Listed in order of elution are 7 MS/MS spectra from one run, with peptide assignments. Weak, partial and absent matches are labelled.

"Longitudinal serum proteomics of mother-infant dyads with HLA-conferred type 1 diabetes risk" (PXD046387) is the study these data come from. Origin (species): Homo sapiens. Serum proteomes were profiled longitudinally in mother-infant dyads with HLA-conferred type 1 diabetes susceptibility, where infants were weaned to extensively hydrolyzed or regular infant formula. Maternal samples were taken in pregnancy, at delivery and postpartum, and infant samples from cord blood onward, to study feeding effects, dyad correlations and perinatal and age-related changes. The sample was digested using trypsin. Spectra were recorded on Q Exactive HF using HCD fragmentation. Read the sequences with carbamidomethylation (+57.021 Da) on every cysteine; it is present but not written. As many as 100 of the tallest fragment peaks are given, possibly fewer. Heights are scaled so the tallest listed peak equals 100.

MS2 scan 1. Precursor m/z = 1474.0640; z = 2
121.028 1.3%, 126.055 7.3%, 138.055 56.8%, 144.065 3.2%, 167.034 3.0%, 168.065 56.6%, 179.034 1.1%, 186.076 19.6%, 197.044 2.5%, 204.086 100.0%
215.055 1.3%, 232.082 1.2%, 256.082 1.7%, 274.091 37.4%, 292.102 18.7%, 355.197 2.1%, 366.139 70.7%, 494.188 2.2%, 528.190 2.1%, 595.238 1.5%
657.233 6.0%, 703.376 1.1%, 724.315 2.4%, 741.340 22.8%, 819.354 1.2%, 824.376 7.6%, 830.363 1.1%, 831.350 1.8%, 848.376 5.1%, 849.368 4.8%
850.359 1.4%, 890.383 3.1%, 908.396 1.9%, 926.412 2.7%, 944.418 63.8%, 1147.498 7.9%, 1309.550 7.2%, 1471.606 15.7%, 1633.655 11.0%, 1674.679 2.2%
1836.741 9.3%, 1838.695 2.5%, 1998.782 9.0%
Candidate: unknown

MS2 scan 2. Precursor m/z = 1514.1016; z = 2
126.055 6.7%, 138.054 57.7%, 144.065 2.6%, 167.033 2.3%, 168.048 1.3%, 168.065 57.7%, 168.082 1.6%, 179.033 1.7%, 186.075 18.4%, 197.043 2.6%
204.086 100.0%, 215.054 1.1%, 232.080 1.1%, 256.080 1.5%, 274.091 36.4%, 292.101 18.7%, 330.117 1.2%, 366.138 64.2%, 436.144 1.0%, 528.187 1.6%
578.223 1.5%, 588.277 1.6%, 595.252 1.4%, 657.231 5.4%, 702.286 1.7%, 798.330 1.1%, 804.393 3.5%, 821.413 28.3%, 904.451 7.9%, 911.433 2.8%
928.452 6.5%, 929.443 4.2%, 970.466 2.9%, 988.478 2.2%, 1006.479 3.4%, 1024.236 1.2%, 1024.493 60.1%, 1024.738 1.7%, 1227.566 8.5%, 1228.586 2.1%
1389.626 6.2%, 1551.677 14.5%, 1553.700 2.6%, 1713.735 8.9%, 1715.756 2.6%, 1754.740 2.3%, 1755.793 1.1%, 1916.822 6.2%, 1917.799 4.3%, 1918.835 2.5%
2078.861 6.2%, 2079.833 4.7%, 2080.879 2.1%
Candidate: AYKSTNCSSK, glycosylated (about 1882 Da of glycan, composition uncertain)
Chance of being right: 90%
Peak labels:
  138.054 HexNAc fragment oxonium
  144.065 HexNAc fragment oxonium
  168.065 HexNAc-2H2O oxonium
  186.075 HexNAc-H2O oxonium
  204.086 HexNAc oxonium
  274.091 NeuAc-H2O oxonium
  292.101 NeuAc oxonium
  366.138 HexHexNAc oxonium
  528.187 Hex2HexNAc oxonium
  578.223 y5-NH3
  595.252 y5
  657.231 HexHexNAcNeuAc oxonium
  911.433 y8
  1551.677 Y2
  1713.735 Y3

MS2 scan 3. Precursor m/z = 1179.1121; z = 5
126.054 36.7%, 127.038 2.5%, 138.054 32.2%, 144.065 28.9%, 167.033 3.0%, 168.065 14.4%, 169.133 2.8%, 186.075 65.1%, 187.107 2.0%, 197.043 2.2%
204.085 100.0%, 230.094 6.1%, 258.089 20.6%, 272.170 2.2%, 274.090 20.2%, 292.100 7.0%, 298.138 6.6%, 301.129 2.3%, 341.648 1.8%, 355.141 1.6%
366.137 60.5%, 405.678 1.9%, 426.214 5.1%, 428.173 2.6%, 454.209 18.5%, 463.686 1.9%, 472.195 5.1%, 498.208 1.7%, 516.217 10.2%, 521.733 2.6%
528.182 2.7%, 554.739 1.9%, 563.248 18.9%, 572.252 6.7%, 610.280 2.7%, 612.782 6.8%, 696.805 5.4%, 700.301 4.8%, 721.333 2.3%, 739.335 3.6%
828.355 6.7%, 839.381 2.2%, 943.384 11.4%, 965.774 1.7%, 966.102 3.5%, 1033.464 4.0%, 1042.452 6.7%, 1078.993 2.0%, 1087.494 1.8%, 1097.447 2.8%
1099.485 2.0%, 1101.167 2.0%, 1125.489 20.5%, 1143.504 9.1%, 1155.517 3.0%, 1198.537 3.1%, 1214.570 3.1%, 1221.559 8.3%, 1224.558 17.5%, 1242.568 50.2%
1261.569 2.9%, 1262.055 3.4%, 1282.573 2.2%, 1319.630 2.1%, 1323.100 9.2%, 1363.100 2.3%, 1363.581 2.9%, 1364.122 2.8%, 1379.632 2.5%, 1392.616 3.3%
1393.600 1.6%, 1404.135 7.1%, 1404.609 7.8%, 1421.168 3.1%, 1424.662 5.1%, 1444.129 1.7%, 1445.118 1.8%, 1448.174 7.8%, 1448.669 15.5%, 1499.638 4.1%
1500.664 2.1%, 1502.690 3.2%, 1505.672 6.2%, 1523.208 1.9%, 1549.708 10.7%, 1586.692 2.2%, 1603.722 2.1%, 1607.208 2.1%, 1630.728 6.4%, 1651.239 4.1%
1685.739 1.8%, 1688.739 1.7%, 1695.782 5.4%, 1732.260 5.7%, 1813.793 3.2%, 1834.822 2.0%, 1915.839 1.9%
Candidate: no peptide assigned

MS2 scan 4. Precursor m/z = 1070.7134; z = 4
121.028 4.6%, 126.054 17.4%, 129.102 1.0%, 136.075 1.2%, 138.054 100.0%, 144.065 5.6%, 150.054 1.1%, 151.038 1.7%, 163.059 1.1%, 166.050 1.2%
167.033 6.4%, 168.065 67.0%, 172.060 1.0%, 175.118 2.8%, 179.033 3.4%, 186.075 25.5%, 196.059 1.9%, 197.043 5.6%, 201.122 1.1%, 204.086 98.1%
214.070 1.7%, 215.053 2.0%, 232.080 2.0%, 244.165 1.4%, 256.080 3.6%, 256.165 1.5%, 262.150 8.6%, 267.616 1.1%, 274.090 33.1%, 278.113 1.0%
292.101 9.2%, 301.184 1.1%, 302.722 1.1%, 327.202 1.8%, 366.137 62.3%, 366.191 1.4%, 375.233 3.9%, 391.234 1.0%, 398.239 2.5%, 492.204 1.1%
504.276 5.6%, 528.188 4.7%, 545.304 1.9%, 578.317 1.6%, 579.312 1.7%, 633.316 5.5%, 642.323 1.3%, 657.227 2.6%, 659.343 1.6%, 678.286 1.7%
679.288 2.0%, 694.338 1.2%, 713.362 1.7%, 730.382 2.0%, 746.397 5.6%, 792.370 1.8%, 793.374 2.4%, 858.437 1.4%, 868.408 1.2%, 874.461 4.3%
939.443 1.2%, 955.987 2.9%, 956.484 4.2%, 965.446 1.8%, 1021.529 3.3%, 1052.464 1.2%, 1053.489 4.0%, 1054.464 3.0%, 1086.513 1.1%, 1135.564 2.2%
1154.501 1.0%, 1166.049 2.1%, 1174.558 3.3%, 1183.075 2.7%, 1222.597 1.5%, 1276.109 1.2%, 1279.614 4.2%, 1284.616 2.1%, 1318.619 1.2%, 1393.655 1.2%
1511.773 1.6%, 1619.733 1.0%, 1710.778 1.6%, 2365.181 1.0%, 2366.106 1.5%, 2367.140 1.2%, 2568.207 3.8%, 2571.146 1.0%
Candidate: AALAAFNAQNN(HexNAc4Hex5NeuAc1)GSNFQLEEISR at M+1
Chance of being right: 90%
Bonds covered: 19 of 21
Peak labels:
  138.054 HexNAc fragment oxonium
  144.065 HexNAc fragment oxonium
  168.065 HexNAc-2H2O oxonium
  175.118 y1
  186.075 HexNAc-H2O oxonium
  201.122 IS internal
  204.086 HexNAc oxonium
  256.165 b3
  262.150 y2
  274.090 NeuAc-H2O oxonium
  292.101 NeuAc oxonium
  327.202 b4
  366.137 HexHexNAc oxonium
  375.233 y3
  398.239 b5
  504.276 y4
  528.188 Hex2HexNAc oxonium
  545.304 b6
  633.316 y5
  642.323 b7-NH3
  657.227 HexHexNAcNeuAc oxonium
  659.343 b7
  713.362 b8-NH3
  730.382 b8
  746.397 y6
  858.437 b9
  874.461 y7
  1021.529 y8
  1086.513 b11
  1135.564 y9
  1183.075 Y0++
  1222.597 y10
  1279.614 y11
  1284.616 Y1++
  1393.655 y12
  1619.733 b16
  2365.181 Y0
  2568.207 Y1

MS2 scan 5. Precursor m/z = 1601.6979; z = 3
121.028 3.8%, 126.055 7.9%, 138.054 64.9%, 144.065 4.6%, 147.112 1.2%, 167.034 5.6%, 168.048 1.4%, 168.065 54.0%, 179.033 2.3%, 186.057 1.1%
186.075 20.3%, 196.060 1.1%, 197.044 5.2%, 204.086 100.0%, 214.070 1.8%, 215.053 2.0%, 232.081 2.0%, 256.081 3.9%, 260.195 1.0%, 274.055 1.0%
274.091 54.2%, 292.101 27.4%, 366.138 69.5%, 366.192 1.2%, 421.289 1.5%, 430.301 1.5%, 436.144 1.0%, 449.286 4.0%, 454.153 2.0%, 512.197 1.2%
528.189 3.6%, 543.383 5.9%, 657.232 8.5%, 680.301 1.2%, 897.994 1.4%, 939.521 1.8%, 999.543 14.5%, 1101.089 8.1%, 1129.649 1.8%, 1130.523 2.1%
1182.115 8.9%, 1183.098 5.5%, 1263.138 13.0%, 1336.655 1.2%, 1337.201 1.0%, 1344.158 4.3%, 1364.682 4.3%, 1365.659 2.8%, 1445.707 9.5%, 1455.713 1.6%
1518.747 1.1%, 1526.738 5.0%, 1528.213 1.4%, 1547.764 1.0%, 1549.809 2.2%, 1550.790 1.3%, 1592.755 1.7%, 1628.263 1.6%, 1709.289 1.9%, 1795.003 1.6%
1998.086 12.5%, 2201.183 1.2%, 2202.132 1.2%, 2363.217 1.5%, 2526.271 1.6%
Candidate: VVLHPN(HexNAc5Hex6Fuc1NeuAc3)YSQVDIGLIK at M+1
Chance of being right: 90%
Bonds covered: 5 of 15
Peak labels:
  138.054 HexNAc fragment oxonium
  144.065 HexNAc fragment oxonium
  147.112 y1
  168.065 HexNAc-2H2O oxonium
  186.075 HexNAc-H2O oxonium
  204.086 HexNAc oxonium
  260.195 y2
  274.091 NeuAc-H2O oxonium
  292.101 NeuAc oxonium
  366.138 HexHexNAc oxonium
  421.289 a4
  430.301 y4
  449.286 b4
  512.197 HexHexNAcFuc oxonium
  528.189 Hex2HexNAc oxonium
  543.383 y5
  657.232 HexHexNAcNeuAc oxonium
  999.543 Y1++
  1101.089 Y2++
  1182.115 Y3++
  1263.138 Y4++
  1344.158 Y5++
  1795.003 Y0
  1998.086 Y1
  2363.217 Y3

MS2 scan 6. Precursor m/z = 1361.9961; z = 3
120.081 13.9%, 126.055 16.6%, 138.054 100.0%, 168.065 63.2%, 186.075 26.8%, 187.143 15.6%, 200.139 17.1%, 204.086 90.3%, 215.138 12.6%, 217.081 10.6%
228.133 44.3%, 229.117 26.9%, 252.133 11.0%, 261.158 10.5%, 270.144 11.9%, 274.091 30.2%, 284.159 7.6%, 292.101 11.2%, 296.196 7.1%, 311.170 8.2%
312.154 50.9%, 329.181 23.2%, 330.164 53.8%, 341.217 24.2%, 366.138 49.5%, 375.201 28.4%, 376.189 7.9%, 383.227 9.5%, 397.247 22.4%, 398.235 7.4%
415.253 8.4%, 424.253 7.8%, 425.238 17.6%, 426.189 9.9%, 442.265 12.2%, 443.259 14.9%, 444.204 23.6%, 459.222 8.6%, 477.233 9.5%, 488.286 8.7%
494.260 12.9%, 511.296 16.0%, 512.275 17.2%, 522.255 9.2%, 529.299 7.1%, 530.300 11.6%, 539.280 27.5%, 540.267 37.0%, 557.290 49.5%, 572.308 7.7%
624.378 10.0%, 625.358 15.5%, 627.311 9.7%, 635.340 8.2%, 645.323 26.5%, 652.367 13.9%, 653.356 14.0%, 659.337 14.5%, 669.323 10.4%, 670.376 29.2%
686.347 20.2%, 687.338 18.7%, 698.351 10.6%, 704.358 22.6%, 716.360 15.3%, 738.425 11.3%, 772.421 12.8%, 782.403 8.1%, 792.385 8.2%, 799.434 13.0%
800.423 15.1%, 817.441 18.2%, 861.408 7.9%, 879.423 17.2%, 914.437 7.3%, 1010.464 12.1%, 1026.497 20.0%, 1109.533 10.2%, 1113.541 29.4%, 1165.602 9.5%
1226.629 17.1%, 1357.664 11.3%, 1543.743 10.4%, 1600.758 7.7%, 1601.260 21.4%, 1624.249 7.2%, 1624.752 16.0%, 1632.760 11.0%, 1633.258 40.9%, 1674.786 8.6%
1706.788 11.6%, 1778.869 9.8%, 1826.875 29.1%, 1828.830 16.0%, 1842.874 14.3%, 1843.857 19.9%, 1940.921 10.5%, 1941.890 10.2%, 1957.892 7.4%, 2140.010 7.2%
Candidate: no reliable match

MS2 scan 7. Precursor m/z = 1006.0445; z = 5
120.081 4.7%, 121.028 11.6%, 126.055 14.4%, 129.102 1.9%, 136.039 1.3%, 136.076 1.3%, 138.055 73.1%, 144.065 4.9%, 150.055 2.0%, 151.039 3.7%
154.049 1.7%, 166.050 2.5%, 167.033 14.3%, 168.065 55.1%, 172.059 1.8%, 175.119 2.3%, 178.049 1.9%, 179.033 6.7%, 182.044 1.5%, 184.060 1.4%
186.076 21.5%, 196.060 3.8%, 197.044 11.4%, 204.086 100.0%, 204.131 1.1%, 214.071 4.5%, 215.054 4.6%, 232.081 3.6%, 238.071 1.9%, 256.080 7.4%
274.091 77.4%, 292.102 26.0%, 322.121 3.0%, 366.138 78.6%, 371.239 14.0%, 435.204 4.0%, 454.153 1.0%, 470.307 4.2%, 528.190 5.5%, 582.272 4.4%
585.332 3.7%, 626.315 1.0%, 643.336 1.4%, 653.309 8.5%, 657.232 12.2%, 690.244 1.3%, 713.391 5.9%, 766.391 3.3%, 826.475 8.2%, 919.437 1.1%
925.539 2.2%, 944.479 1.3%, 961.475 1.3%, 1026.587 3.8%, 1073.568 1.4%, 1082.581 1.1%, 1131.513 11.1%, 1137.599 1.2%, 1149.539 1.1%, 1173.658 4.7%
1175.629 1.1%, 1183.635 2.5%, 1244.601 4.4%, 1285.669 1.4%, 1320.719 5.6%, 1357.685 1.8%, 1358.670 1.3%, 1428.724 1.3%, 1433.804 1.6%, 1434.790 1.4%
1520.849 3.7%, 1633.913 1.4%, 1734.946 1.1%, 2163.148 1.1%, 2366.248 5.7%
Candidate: VSN(HexNAc5Hex6NeuAc3)QTLSLFFTVLQDVPVR at M+2
Chance of being right: 90%
Bonds covered: 14 of 18
Peak labels:
  120.081 imm. F
  138.055 HexNAc fragment oxonium
  144.065 HexNAc fragment oxonium
  168.065 HexNAc-2H2O oxonium
  175.119 y1
  186.076 HexNAc-H2O oxonium
  204.086 HexNAc oxonium
  274.091 NeuAc-H2O oxonium
  292.102 NeuAc oxonium
  366.138 HexHexNAc oxonium
  371.239 y3
  470.307 y4
  528.190 Hex2HexNAc oxonium
  585.332 y5
  626.315 b6-NH3
  643.336 b6
  657.232 HexHexNAcNeuAc oxonium
  713.391 y6
  826.475 y7
  925.539 y8
  1026.587 y9
  1137.599 b10
  1173.658 y10
  1183.635 Y1++
  1320.719 y11
  1433.804 y12
  1520.849 y13
  1633.913 y14
  1734.946 y15
  2163.148 Y0
  2366.248 Y1